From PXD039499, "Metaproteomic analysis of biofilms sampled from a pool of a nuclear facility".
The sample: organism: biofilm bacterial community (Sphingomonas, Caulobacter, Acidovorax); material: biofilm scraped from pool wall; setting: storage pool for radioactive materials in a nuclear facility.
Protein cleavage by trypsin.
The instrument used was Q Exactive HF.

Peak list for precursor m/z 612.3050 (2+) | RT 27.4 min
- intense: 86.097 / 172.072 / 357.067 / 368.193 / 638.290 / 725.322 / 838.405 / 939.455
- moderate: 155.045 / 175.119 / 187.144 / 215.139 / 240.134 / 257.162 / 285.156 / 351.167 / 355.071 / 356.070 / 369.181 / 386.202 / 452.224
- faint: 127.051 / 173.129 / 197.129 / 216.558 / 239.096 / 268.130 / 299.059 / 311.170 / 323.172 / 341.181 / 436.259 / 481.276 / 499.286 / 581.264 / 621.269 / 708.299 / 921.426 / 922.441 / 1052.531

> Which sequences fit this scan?
GNITISGEYNR (high, 99%)

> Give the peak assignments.
imm. L/I (86.097), b2-NH3 (155.045), b2 (172.072), y1 (175.119), internal IT-CO (187.144), internal IT-H2O (197.129), internal IT (215.139), a3 (257.162), b3-NH3 (268.130), b3 (285.156), b4-H2O (368.193), b4-NH3 (369.181), b4 (386.202), y3 (452.224), b5-H2O (481.276), b5 (499.286), y4 (581.264), y5-NH3 (621.269), y5 (638.290), y6-NH3 (708.299), y6 (725.322), y7 (838.405), y8 (939.455), y9 (1052.531)

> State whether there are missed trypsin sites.
No.

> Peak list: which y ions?
y1, y3, y4, y5, y6, y7, y8 and y9.